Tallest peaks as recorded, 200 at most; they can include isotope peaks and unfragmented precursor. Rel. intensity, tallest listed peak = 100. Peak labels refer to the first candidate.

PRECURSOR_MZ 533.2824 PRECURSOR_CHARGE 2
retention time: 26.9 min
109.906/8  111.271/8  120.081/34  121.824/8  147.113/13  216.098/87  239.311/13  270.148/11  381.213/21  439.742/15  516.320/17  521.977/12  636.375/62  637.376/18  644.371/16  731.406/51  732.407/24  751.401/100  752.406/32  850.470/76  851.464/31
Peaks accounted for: 147.113 (y1 +K); 381.213 (y3 +SF); 636.375 (y6 +GVV); 751.401 (y7 +D); 850.470 (y8 +V); 216.098 (b2 +TN); 120.081 (Imm-F); 637.376 (y6 M+1); 752.406 (y7 M+1)
Top hit: TNVDGVVSFK
Certainty: 99%
Close rivals: none found
Theoretical neutral mass: 1064.5502 Da
Mass error: +0.0 ppm
Explained intensity: 67%
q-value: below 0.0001
Order not shown by the fragments: T1-N2, G5-V7, S8-F9

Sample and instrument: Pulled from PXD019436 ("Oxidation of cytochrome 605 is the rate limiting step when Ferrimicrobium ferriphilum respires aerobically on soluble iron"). The sample is from Ferrimicrobium acidiphilum DSM 19497. The proteins underwent trypsin digestion. Instrument = Orbitrap Fusion; fragmentation = HCD.